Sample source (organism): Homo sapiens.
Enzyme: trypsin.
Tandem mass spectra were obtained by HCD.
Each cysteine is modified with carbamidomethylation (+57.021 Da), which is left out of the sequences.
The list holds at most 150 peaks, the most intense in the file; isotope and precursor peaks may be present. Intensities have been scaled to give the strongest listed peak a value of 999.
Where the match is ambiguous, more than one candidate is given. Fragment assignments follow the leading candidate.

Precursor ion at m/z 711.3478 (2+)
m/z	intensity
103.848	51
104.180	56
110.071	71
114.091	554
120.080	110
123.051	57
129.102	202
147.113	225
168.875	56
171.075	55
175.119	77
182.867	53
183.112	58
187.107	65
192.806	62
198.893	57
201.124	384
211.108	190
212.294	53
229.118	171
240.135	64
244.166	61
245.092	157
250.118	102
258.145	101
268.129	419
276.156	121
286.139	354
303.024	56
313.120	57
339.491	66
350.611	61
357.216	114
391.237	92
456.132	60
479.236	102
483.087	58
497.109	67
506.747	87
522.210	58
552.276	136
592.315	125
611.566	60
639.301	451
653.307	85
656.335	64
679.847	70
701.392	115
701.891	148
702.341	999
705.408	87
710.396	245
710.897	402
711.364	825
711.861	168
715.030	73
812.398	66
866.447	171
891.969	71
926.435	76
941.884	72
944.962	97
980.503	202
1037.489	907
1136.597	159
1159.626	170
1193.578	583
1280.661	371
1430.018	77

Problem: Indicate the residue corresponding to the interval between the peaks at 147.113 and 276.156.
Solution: The difference is 129.043, which corresponds to glutamate (E), residue mass 129.043.

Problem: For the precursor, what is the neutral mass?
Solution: 1420.681 Da, from (m/z − 1.00728) × 2.

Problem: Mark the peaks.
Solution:
147.113	y1 +K
276.156	y2 +E
639.301	y5 +SFE
1037.489	y9
1193.578	y11 +GV
229.118	b2 +[Acetyl]-VS
286.139	b3 +G
129.102	y1-H2O
211.108	b2-H2O
268.129	b3-H2O
114.091	a1
201.124	a2
258.145	a3
702.341	p-H2O^2
120.080	imm. F

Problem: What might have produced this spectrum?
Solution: [Acetyl]-VSGVGNNISFEEK [0.99]

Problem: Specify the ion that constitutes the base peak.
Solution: The ion observed at m/z 702.341 is p-H2O^2. It represents the whole peptide after loss of water.

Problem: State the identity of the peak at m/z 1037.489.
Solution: m/z 1037.489 is identified as y9, representing the last 9 residues (GNNISFEEK), charge 1+.